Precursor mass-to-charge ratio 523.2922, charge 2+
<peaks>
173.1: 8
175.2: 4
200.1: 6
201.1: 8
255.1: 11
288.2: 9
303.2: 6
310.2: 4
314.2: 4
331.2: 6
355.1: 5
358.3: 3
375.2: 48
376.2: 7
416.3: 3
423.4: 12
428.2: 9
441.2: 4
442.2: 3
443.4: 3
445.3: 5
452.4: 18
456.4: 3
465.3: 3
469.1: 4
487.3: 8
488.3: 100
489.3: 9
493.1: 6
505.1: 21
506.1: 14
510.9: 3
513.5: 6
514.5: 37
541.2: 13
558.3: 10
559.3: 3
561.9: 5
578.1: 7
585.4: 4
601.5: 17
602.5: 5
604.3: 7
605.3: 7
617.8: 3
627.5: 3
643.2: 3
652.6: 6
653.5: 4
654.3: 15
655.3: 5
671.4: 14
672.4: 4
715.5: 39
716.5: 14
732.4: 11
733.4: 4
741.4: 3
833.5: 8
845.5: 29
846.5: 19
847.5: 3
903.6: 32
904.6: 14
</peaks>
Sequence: AAGMNLLSLR
How sure: 0.99
Modifications: none; Formula: C44H80N14O13S; Precursor mass error: -4.9 ppm; Matched intensity: 67%; Bonds covered: 8 of 9; Protein: RNA-binding S4 domain-containing protein (CHLRE_02g095121v5, A0A2K3E1S1); Organism: Chlamydomonas reinhardtii
Fragment annotation:
- y_1, 175.2
- y_2, 288.2
- y_3, 375.2
- y_4, 488.3
- y_5, 601.5
- y_6, 715.5
- y_7, 846.5
- y_8, 903.6
- y_8 2+, 452.4
- b_3, 200.1
- b_4, 331.2
- b_5, 445.3
- b_6, 558.3
- b_7, 671.4
- b_5-NH3, 428.2
- b_6-NH3, 541.2
- b_7-NH3, 654.3
- b_8-NH3, 741.4
- a_4, 303.2
- p-H2O 2+, 514.5
- y_3 isotope, 376.2
- y_4 isotope, 489.3
- b_6 isotope, 559.3
- y_5 isotope, 602.5
- b_7-NH3 isotope, 655.3
- b_7 isotope, 672.4
- y_6 isotope, 716.5
- y_7 isotope, 847.5
- y_8 isotope, 904.6

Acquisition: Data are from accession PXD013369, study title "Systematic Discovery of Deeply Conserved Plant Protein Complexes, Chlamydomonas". Sample from Chlamydomonas reinhardtii. The sample: run type: fraction series; strain: UTEX 2337 (cell wall-less); material: whole cells; extract: nuclear extract (CelLytic PN kit); method: size exclusion fractionation (BioSep-SEC-s4000), Orbitrap Fusion; fraction: 34. enzyme=trypsin. MS2 resolution: low (0.5 m/z tolerance).